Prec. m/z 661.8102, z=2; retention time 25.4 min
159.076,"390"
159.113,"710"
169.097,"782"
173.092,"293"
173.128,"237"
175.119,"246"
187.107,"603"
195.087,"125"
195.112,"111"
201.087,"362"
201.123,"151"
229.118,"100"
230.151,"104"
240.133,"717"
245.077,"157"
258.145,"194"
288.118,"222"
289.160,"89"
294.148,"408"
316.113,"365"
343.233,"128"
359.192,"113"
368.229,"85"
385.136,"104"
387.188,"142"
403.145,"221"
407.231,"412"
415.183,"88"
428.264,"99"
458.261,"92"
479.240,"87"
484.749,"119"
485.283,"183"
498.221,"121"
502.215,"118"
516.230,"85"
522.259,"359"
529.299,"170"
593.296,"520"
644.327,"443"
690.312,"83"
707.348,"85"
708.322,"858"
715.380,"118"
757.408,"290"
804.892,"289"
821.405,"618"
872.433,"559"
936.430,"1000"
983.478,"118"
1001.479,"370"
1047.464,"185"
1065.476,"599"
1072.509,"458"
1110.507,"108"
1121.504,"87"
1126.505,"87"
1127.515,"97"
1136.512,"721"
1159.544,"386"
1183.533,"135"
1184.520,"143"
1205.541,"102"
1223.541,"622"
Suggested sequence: VSAEDLDADLM[Oxidation]K
Probability correct: 0.99
Molecular formula: C54H91N13O23S
Monoisotopic mass: 1321.6071 Da
Intensity explained: 84%
Cleavages seen: 10 of 11
Measured neutral mass: 1321.606 Da
Fragment ions:
159.076,"390" internal SA
159.113,"710" a2+
169.097,"782" b2-H2O+
173.092,"293" internal AE-CO
173.128,"237" ?
175.119,"246" ?
187.107,"603" b2+
195.087,"125" ?
195.112,"111" ?
201.087,"362" internal AE
201.123,"151" internal DL-CO
229.118,"100" internal DL
230.151,"104" a3+
240.133,"717" b3-H2O+
245.077,"157" internal ED
258.145,"194" b3+
288.118,"222" internal SAE
289.160,"89" ?
294.148,"408" y2+
316.113,"365" internal AED
343.233,"128" y3-CH4SO+
359.192,"113" a4+
368.229,"85" ?
385.136,"104" ?
387.188,"142" b4+
403.145,"221" internal SAED
407.231,"412" y3+
415.183,"88" internal DLDA
428.264,"99" ?
458.261,"92" y4-CH4SO+
479.240,"87" ?
484.749,"119" ?
485.283,"183" ?
498.221,"121" ?
502.215,"118" b5+
516.230,"85" ?
522.259,"359" y4+
529.299,"170" y5-CH4SO+
593.296,"520" y5+
644.327,"443" y6-CH4SO+
690.312,"83" y6-H2O+
707.348,"85" ?
708.322,"858" y6+
715.380,"118" ?
757.408,"290" y7-CH4SO+
804.892,"289" ?
821.405,"618" y7+
872.433,"559" y8-CH4SO+
936.430,"1000" y8+
983.478,"118" ?
1001.479,"370" y9-CH4SO+
1047.464,"185" y9-H2O+
1065.476,"599" y9+
1072.509,"458" y10-CH4SO+
1110.507,"108" ?
1121.504,"87" ?
1126.505,"87" ?
1127.515,"97" ?
1136.512,"721" y10+
1159.544,"386" y11-CH4SO+
1183.533,"135" ?
1184.520,"143" ?
1205.541,"102" y11-H2O+
1223.541,"622" y11+

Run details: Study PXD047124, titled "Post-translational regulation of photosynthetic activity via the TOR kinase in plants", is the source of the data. Sample origin: Nicotiana benthamiana. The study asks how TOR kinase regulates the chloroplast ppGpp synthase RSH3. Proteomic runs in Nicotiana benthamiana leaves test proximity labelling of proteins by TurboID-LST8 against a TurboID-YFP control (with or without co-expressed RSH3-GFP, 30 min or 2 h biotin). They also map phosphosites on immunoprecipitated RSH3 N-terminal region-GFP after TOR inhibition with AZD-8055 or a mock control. Recorded for this sample: material: leaf. The digestion used trypsin. Instrument: Q Exactive (fragmentation by HCD).